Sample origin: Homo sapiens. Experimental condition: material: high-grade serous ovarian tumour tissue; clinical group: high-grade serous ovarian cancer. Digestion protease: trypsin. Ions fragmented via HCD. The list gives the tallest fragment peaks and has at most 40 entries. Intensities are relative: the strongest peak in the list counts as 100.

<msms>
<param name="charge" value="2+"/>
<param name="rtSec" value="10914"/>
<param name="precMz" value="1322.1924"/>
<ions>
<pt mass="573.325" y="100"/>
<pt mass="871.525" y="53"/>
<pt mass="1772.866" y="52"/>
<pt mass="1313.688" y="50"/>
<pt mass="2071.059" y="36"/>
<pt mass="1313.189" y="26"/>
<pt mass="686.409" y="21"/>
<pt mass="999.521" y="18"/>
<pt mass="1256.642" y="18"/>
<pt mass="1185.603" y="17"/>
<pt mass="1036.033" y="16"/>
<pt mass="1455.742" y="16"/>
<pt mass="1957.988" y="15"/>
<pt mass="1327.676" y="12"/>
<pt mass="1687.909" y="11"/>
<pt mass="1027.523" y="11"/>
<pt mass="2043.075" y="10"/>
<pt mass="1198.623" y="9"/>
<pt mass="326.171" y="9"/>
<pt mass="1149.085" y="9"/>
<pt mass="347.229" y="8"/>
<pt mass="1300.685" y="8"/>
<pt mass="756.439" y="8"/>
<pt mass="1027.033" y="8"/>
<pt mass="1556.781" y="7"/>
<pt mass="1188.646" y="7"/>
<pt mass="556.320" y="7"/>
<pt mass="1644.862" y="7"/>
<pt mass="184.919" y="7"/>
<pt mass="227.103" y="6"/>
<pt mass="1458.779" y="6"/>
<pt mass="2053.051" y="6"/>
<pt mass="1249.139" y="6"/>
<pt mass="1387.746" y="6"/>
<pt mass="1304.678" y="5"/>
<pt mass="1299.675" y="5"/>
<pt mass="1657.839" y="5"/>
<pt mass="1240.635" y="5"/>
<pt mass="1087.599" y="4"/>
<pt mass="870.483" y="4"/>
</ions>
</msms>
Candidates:
#1 RSALQSINEWAAQTTDGKLPEVTK, 0.99
Mods: none | Chemical formula: C114H187N33O39 | Theoretical neutral mass: 2642.3664 Da | Precursor mass error: +1.5 ppm | Explained intensity: 96% | Taxon: Homo sapiens | Precursor neutral mass: 2642.370 Da
Fragment assignments: y5 (573.325), y8 (871.525), b16 (1772.866), parent-NH3^2 (1313.688), b19 (2071.059), parent-H2O^2 (1313.189), y6 (686.409), b9 (999.521), b11 (1256.642), b10 (1185.603), b19^2 (1036.033), b13 (1455.742), b18 (1957.988), b12 (1327.676), b19-NH3^2 (1027.523), a19 (2043.075), b22^2 (1198.623), int PEV (326.171), b21^2 (1149.085), y3 (347.229), y12-NH3 13C (1300.685), b7 (756.439), b19-H2O^2 (1027.033), b14 (1556.781), y11 (1188.646), b5 (556.320), y15 (1644.862), int PE (227.103), y14 (1458.779), b19-H2O (2053.051), b23^2 (1249.139), y13 (1387.746), y12-NH3 (1299.675), b15 (1657.839), b23-NH3^2 (1240.635), y10 (1087.599), b8 (870.483)